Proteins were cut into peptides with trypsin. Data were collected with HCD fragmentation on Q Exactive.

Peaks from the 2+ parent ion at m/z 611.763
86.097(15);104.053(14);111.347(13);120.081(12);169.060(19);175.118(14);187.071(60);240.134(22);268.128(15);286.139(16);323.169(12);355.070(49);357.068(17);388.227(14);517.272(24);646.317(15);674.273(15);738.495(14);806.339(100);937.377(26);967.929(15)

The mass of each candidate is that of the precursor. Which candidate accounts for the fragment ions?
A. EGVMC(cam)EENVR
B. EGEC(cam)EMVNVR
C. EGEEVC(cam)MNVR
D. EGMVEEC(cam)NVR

A fits best. For the b and y ions, the match counts are 8 for A, 3 for B, 3 for C and 4 for D.

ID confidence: near certain
Fragment assignments: 806.34 y6, 187.07 b2, 937.38 y7, 517.27 y4, 169.06 b2-H2O, 286.14 b3, 646.32 y5, 268.13 b3-H2O, 175.12 y1, 388.23 y3, 104.05 immonium M